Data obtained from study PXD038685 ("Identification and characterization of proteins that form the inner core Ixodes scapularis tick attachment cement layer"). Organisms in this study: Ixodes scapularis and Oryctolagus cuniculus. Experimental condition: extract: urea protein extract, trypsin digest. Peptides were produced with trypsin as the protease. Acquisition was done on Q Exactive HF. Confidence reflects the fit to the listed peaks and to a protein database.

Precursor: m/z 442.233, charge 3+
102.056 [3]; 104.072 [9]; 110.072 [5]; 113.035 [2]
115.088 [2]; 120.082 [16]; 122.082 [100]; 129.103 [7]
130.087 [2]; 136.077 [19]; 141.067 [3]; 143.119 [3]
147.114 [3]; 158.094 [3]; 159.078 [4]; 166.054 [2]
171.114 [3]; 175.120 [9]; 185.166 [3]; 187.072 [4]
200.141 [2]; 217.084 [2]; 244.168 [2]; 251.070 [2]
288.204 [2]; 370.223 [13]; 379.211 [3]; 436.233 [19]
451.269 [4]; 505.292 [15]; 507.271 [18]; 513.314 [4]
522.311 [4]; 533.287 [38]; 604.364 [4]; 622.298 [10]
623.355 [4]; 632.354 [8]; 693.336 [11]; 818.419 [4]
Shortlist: {"RVNYVADAGGFR": "99%"}
Elemental formula: C58H89N19O17
Explained intensity: 55%
Stretches of unproven order: R1-N3, G10-F11
Marked peaks:
102.056 [3] n/a; 104.072 [9] n/a; 110.072 [5] n/a; 113.035 [2] n/a
115.088 [2] n/a; 120.082 [16] imm(F); 122.082 [100] n/a; 129.103 [7] n/a
130.087 [2] n/a; 136.077 [19] imm(Y); 141.067 [3] n/a; 143.119 [3] int. VA-CO
147.114 [3] n/a; 158.094 [3] y1-NH3; 159.078 [4] int. AD-CO; 166.054 [2] n/a
171.114 [3] int. VA; 175.120 [9] y1; 185.166 [3] n/a; 187.072 [4] int. AD
200.141 [2] n/a; 217.084 [2] n/a; 244.168 [2] n/a; 251.070 [2] n/a
288.204 [2] n/a; 370.223 [13] b3; 379.211 [3] y3; 436.233 [19] y4
451.269 [4] n/a; 505.292 [15] a4; 507.271 [18] y5; 513.314 [4] n/a
522.311 [4] n/a; 533.287 [38] b4; 604.364 [4] a5; 622.298 [10] y6
623.355 [4] n/a; 632.354 [8] b5; 693.336 [11] y7; 818.419 [4] b7